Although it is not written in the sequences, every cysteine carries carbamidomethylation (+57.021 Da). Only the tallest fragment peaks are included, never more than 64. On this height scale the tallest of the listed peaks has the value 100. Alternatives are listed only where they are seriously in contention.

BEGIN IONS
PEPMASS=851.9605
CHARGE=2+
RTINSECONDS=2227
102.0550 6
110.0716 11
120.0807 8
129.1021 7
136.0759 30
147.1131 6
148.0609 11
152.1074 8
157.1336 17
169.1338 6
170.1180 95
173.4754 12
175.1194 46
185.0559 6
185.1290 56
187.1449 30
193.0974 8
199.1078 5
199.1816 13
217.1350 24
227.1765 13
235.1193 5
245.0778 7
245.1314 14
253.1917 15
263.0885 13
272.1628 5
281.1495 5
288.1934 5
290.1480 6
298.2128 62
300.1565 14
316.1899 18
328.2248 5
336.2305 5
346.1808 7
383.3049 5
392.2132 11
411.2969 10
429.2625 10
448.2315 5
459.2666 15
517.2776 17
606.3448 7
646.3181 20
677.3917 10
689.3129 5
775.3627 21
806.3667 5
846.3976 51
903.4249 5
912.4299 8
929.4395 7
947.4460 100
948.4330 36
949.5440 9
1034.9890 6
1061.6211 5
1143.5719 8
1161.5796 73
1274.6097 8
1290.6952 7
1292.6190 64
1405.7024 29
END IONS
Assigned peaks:
y1: 175.12
y2: 290.15
y4: 517.28
y5: 646.32
y6: 775.36
y7: 846.40
y8: 947.45
y9: 1161.58
y10: 1292.62
y11: 1405.70
b2: 185.13
b3: 298.21
b4: 411.30
b7^2+: 429.26
y8-H2O: 929.44
y9-H2O: 1143.57
y10-H2O: 1274.61
a2: 157.13
a4: 383.30
int IL-CO: 199.18
int IL: 227.18
int LM: 245.13
int K(hib)T-CO: 288.19
int K(hib)T: 316.19
int MK(hib): 346.18
int LMK(hib): 459.27
imm E: 102.06
Best hit: LAILMK(hib)TAEENLDR
Probability: 90%
Next best: none close
Mods: hydroxyisobutyrylation on K6; Calculated mass: 1701.8971 Da; Backbone bonds with an ion: 11 of 13; Protein match: Glycerol-3-phosphate dehydrogenase, mitochondrial (Gpd2, Q64521); Residues: 701-714; Observed mass: 1701.906 Da; Stretches of unproven order: L1-A2, N11-L12

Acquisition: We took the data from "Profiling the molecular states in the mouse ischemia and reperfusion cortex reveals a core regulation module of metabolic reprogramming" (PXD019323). The origin of the sample is Mus musculus. Peptides were generated by digestion with trypsin. Instrument = Q Exactive Plus; fragmentation = HCD.